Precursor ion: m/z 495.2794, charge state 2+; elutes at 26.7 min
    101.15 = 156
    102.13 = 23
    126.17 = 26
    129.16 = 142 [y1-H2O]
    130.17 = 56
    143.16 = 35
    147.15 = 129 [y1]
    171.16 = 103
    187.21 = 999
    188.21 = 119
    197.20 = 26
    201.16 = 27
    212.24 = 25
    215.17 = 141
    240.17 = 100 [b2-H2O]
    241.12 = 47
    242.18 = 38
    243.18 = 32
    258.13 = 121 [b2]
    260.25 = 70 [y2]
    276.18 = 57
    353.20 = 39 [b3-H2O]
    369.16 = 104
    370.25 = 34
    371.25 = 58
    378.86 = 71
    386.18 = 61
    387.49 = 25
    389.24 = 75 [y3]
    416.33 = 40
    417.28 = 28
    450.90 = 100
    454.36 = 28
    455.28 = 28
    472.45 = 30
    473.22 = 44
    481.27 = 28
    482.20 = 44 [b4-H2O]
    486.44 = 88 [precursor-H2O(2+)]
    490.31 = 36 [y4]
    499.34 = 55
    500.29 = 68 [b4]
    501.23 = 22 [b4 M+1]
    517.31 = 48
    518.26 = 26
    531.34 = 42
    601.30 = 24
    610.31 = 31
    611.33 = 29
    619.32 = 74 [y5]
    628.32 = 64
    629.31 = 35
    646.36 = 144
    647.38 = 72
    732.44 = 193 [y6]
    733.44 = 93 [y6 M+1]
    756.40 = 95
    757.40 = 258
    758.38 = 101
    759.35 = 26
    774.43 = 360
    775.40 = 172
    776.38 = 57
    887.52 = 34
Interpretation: (+42.01)-SKIETEIK
Certainty: 80%
Other contenders: KETLEELK 5%

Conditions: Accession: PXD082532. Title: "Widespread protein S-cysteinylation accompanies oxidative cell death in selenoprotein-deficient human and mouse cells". Species listed for the study: Homo sapiens and Mus musculus. Conditions of this sample: extract: in-gel tryptic digest. Proteolysis was carried out with trypsin. Fragmentation by HCD; spectra measured on Orbitrap Fusion Lumos. Fragments were measured at unit resolution, so match them within 0.5 m/z.